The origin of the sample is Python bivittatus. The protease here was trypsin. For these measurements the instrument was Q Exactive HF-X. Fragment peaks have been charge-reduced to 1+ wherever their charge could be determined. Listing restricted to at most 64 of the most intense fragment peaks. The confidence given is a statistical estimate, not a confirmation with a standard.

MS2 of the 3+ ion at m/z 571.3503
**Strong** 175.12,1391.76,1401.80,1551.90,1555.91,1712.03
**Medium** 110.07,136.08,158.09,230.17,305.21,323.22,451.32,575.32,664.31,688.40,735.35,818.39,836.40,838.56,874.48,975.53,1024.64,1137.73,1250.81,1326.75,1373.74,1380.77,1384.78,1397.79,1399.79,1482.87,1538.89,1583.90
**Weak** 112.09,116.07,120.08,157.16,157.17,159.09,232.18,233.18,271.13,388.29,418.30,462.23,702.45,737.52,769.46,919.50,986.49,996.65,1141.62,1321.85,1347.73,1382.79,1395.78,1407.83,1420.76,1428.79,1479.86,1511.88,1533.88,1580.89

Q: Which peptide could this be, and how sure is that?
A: [TMTpro]-K[TMTpro]TWILATDR (near certain)

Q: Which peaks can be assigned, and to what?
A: {"112.09": "Imm-R-17", "158.09": "y1-17", "159.09": "Imm-W", "175.12": "y1", "305.21": "whole tag", "462.23": "y4", "575.32": "y5", "688.40": "y6", "737.52": "b1", "769.46": "b8^2+", "838.56": "b2", "874.48": "y7", "975.53": "y8", "996.65": "a3", "1024.64": "b3", "1137.73": "b4", "1250.81": "b5", "1321.85": "b6", "1712.03": "p"}

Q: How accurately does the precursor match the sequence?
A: Error +0.7 ppm vs. calculated m/z 571.3499.

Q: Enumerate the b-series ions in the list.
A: b1, b2, b3, b4, b5, b6 and b8.